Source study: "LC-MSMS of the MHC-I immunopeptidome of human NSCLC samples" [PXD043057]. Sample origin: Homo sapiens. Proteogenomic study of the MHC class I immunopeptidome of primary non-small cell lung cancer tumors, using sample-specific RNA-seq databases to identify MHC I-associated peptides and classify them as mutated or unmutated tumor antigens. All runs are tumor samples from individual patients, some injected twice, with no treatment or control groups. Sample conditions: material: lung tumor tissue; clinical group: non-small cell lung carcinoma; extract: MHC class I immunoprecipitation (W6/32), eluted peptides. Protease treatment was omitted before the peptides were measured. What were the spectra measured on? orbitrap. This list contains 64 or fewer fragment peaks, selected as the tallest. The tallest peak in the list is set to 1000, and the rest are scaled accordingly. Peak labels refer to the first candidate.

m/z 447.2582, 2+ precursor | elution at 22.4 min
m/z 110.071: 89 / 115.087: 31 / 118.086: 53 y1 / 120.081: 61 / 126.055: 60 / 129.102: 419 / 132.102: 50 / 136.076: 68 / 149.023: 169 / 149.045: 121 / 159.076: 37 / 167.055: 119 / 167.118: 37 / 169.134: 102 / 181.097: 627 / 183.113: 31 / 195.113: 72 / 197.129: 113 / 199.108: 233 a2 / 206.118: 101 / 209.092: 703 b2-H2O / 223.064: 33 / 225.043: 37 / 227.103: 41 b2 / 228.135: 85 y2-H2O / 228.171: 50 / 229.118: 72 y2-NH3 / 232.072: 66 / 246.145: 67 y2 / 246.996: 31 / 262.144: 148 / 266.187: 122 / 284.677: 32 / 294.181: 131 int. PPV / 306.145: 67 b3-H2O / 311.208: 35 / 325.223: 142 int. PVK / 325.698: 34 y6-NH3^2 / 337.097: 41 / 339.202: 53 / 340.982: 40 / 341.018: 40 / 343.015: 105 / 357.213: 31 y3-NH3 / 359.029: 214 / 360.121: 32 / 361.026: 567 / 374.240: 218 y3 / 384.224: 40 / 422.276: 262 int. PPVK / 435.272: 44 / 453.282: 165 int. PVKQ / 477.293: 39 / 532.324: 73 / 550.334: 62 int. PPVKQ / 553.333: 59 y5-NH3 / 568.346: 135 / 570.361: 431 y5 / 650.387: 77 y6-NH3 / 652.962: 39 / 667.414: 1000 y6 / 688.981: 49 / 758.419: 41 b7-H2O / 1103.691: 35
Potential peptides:
1. EPPPVKQV [near certain, 98%]
Modifications: none
Molecular formula: C41H68N10O12
Calculated monoisotopic mass: 892.5018 Da
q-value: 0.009
Protein: U4/U6 small nuclear ribonucleoprotein Prp31 (PRPF31, Q8WWY3)
Species: Homo sapiens
Order taken from the database: E1-P2, P4-V5